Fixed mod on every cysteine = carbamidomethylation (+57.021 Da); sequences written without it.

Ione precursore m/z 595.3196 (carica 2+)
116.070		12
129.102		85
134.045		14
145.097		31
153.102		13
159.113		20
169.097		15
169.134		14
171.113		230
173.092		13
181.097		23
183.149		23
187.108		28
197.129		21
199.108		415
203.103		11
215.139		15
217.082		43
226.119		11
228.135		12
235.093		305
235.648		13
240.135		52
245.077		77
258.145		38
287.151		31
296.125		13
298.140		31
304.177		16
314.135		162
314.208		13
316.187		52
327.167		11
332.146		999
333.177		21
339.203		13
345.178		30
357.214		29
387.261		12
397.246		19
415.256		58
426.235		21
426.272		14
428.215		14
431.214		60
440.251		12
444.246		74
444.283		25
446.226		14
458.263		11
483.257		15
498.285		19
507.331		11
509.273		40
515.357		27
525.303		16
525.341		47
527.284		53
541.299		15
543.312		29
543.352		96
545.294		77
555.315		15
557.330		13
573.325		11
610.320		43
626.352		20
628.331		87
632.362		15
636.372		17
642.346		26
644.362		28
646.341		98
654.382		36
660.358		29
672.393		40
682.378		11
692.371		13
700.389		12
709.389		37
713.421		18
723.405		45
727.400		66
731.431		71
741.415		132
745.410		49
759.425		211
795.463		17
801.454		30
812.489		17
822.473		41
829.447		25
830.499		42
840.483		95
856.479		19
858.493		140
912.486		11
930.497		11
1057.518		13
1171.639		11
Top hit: VSEKTTIVPTD
P(correct): 0.99
Modifications: none | Elemental formula: C51H88N12O20 | Bond coverage: 8 of 10 | Protein: Large ribosomal subunit protein uL6 (rpl-9, Q95Y90) | Protein positions: 179-189 | Organism: Caenorhabditis elegans | Order taken from the database: V1-S2, E3-K4
Peak labels:
  134.05 y1
  159.11 a2
  169.10 b2-18
  169.13 VP-28 internal
  171.11 PT-28 internal
  181.10 PT-18 internal
  187.11 b2
  197.13 VP internal
  199.11 PT internal
  203.10 TT internal
  215.14 TI internal
  217.08 y2-18
  235.09 y2
  240.14 EK-18 internal
  258.15 EK internal
  298.14 b3-18
  314.14 y3-18
  314.21 TIV internal
  316.19 TTI internal
  327.17 SEK-18 internal
  332.15 y3
  345.18 SEK internal
  415.26 TTIV internal
  426.24 b4-18
  431.21 y4
  444.25 b4
  444.28 KTTI internal
  446.23 SEKT internal
  527.28 b5-18
  545.29 b5
  628.33 b6-18
  646.34 b6
  731.43 a7
  741.42 b7-18
  759.43 b7
  830.50 a8
  840.48 b8-18
  856.48 y8-18
  858.49 b8

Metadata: Source species: Caenorhabditis elegans. Experimental condition: strain: syp-4::ha(ie29); gfp::cosa-1(meIs8); genotype: HA-tagged SYP-4, GFP-tagged COSA-1; material: meiotic nuclei from germline; time: young adult (48 hours after L1); medium: peptone-enriched nematode growth medium with E. coli OP50; treatment: bait: anti-HA antibody (SYP-4::HA); extract: anti-HA immunoprecipitation, in-gel digestion. Proteolytic enzyme: chymotrypsin.